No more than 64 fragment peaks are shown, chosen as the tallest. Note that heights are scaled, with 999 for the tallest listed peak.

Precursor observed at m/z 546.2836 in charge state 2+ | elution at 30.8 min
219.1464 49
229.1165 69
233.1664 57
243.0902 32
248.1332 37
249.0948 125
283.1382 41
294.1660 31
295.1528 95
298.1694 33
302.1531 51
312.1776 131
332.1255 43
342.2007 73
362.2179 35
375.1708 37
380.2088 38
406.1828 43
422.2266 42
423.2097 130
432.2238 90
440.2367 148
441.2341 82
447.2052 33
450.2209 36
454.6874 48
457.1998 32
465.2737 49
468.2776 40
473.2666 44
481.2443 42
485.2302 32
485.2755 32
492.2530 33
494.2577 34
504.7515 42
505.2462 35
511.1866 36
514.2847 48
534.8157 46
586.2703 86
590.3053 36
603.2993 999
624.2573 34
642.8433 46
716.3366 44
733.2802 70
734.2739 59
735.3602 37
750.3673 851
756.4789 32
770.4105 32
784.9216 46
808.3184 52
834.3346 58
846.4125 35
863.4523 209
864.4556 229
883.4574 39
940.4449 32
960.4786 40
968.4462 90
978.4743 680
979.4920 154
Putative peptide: IDLFYQHR
Assignment confidence: 99%
Alternative assignments: none found
Elemental formula: C51H74N14O13; Theoretical neutral mass: 1090.5560 Da; Explained intensity: 64%; Source protein: Aldo/keto reductase family protein (CCNA_03097, A0A0H3CCD3); Location: 124-131; Precursor neutral mass: 1090.553 Da
Matched peaks: b2 229.1165 | y2-H2O 294.1660 | y2-NH3 295.1528 | y4^2+ 302.1531 | y2 312.1776 | b3 342.2007 | y3-H2O 422.2266 | y3-NH3 423.2097 | y6^2+ 432.2238 | y3 440.2367 | b7-H2O^2+ 450.2209 | y4-NH3 586.2703 | y4 603.2993 | y5 750.3673 | y6 863.4523 | y6 13C 864.4556 | y7 978.4743

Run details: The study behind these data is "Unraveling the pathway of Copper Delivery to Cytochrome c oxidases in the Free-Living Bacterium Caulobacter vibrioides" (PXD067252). The specimen is from Caulobacter vibrioides NA1000. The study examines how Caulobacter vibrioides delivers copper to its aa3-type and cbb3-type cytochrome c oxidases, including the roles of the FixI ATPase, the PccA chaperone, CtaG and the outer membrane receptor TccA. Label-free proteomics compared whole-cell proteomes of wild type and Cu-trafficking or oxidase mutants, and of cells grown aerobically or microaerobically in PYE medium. Recorded for this sample: strain: NA1000; material: whole cells. Proteins were digested with trypsin. The instrument in this experiment was timsTOF Pro.